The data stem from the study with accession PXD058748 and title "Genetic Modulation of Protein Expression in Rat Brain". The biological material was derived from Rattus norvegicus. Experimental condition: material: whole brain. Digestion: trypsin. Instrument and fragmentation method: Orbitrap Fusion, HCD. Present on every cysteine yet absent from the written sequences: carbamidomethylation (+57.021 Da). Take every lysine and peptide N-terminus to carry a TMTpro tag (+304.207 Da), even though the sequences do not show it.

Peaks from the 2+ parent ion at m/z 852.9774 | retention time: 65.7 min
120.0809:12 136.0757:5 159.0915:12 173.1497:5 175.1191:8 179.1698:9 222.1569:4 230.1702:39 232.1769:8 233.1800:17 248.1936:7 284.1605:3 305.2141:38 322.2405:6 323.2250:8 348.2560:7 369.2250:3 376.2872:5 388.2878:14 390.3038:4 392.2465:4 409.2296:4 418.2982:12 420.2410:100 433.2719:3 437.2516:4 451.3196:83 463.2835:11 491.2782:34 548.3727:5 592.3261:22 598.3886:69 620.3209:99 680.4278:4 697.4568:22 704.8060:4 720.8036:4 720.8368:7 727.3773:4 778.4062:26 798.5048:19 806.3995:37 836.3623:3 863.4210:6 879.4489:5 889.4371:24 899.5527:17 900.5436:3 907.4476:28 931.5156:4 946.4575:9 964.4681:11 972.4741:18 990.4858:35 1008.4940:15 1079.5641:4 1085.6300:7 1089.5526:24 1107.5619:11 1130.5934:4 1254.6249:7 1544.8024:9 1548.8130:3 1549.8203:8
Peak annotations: 451.3196 [y1]; 598.3886 [y2]; 697.4568 [y3]; 798.5048 [y4]; 899.5527 [y5]; 1085.6300 [y6]; 420.2410 [b1]; 491.2782 [b2]; 620.3209 [b3]; 806.3995 [b4]; 907.4476 [b5]; 1008.4940 [b6]; 1107.5619 [b7]; 1254.6249 [b8]; 680.4278 [y3-NH3]; 889.4371 [b5-H2O]; 990.4858 [b6-H2O]; 1089.5526 [b7-H2O]; 392.2465 [a1]; 463.2835 [a2]; 592.3261 [a3]; 778.4062 [a4]; 879.4489 [a5]; 1079.5641 [a7]; 120.0809 [imm F]; 159.0915 [imm W]; 305.2141 [intact tag]
Likeliest peptide: DAEWTTVFK (very strong, 99%)
Molecular formula: C67[13C]14H123N13[15N]4O22; Calculated monoisotopic mass: 1703.9380 Da; Error: +1.3 ppm; Matched intensity: 73%; Backbone bonds with an ion: 8 of 8; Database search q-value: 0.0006